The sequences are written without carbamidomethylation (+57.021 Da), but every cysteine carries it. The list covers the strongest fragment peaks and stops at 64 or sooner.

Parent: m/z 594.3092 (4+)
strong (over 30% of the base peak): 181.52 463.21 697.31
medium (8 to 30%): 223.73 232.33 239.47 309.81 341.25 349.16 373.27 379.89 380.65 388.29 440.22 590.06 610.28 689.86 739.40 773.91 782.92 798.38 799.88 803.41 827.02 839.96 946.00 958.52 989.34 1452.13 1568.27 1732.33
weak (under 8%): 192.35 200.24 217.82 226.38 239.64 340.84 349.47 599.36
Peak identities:
b3: 341.25
y7 2+: 349.16
y9-H2O 2+: 440.22
y5: 463.21
p-NH3 4+: 590.06
y6: 610.28
b13 2+: 689.86
y7: 697.31
b14 2+: 739.40
b15-H2O 2+: 773.91
b15 2+: 782.92
b10: 958.52
Matches:
1. KVLVSTDAGSKEYVSLSFSGDGK, probability 0.90
PTMs: none
Theoretical neutral mass: 2373.2064 Da
Explained intensity: 40%
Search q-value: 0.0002
From protein: Uncharacterized protein (CHLRE_04g217914v5, A0A2K3DTF4)
Measured neutral mass: 2373.208 Da

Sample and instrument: In terms of species, the sample is from Chlamydomonas reinhardtii. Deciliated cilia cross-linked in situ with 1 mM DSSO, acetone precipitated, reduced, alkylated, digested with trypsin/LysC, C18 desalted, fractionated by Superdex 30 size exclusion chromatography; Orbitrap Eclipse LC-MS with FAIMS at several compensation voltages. Enzyme: trypsin. Spectrometer: Orbitrap Eclipse.